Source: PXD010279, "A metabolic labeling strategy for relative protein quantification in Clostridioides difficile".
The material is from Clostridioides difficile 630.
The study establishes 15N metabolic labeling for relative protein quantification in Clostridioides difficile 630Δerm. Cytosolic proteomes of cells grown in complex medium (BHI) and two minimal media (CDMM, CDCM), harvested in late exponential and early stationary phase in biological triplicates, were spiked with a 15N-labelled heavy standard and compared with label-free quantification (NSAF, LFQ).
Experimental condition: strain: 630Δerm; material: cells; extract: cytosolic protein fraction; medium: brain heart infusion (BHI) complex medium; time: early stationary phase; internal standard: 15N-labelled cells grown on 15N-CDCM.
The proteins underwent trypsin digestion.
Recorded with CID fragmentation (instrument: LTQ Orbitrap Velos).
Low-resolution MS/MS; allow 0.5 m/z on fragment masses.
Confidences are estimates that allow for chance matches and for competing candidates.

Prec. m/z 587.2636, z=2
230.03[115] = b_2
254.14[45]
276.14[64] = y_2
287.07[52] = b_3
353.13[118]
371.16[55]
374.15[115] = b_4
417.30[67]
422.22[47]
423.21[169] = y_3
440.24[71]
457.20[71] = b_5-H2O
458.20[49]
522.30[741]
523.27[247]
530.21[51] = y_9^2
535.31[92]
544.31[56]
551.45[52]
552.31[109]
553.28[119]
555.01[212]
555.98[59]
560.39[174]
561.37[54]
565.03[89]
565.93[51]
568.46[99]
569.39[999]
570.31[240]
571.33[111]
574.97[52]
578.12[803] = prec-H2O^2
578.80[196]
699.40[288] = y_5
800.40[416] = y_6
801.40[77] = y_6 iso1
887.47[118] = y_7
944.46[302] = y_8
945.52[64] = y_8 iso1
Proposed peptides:
  NDGSTLYM[Oxidation]TR, 0.99
Modified residues: oxidation on M8; Molecular formula: C47H76N14O19S; Calculated monoisotopic mass: 1172.5132 Da; Mass error: -0.5 ppm; Matched intensity: 39%; Bond coverage: 7 of 9; From protein: Arginine--tRNA ligase (argS, Q189Q7); Position in protein: 302-311